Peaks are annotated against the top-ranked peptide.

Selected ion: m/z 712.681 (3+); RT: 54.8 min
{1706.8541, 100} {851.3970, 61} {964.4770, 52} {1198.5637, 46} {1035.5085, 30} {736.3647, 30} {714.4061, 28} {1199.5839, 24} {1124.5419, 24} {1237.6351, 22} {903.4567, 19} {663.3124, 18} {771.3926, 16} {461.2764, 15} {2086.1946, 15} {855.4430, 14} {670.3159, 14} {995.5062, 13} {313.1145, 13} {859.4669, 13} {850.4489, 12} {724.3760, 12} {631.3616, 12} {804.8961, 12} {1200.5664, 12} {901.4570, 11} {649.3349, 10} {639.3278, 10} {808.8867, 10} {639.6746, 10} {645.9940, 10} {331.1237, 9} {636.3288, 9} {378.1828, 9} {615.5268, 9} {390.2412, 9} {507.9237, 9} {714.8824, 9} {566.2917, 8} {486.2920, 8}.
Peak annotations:
771.39 y6
995.51 y8
1124.54 y9
1237.64 y10
1706.85 y14
903.46 y15++
331.12 b3
724.38 y12-NH3++
313.11 b3-H2O
Best hit: DSQVNQNLLESHSFINYK (confidence 0.90)
Mods: none | Monoisotopic mass: 2135.0283 Da | Explained intensity: 30% | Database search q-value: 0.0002 | Protein match: Aconitate hydratase, mitochondrial (ACO1, P82611) | Organism: Candida albicans | Residues the ladder does not order: D1-Q3, N5-L8, S11-H12, S13-K18

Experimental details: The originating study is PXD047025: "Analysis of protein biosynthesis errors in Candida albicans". Sample species: Candida albicans. Conditions of this sample: strain: T0; genotype: wild type; material: cells; medium: YPD; time: exponential phase (OD 1.0-1.5). Digestion of the proteins employed trypsin. Source instrument: Q Exactive.